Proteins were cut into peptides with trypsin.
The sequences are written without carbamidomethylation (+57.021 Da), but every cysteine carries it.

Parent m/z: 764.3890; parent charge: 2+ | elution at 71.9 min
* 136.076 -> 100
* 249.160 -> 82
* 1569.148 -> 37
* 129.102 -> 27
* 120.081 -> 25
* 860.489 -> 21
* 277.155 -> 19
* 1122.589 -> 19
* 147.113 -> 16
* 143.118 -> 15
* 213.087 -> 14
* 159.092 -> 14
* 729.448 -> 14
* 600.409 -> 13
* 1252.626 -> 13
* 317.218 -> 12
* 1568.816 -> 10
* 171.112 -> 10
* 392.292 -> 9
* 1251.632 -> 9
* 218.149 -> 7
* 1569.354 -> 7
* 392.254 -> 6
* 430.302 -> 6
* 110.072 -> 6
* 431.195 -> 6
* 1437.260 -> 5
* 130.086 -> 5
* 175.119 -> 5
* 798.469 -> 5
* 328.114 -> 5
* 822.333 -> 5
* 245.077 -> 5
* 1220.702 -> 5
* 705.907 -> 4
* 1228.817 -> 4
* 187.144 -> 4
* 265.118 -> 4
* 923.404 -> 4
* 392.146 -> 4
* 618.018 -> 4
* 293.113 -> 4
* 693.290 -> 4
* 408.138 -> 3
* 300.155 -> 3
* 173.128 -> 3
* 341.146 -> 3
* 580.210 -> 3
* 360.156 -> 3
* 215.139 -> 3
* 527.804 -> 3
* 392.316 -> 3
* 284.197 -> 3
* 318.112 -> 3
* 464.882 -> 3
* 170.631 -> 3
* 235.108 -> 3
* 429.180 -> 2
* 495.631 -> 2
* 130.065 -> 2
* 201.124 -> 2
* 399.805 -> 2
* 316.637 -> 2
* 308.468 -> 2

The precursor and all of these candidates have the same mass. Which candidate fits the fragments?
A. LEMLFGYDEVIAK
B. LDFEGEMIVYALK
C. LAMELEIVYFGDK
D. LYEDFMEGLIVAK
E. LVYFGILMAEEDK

Select D (LYEDFMEGLIVAK). Counting the matched b and y ions gives 3 for A, 2 for B, 1 for C, 10 for D and 1 for E.

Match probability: 99%
Peak annotations: 136.076: Y immonium, 249.160: a2, 129.102: y1-H2O, 120.081: F immonium, 860.489: y8, 277.155: b2, 1122.589: y10, 147.113: y1, 143.118: internal-GL-CO, 729.448: y7, 600.409: y6, 1252.626: y11 isotope, 317.218: y3, 171.112: internal-GL, 1251.632: y11, 218.149: y2, 430.302: y4, 431.195: internal-MEGL, 130.086: y1-NH3, 245.077: internal-ED, 265.118: internal-YE-CO, 392.146: internal-EDF, 293.113: internal-YE, 408.138: internal-YED, 300.155: internal-EGL, 284.197: internal-GLI, 318.112: internal-MEG, 201.124: y2-NH3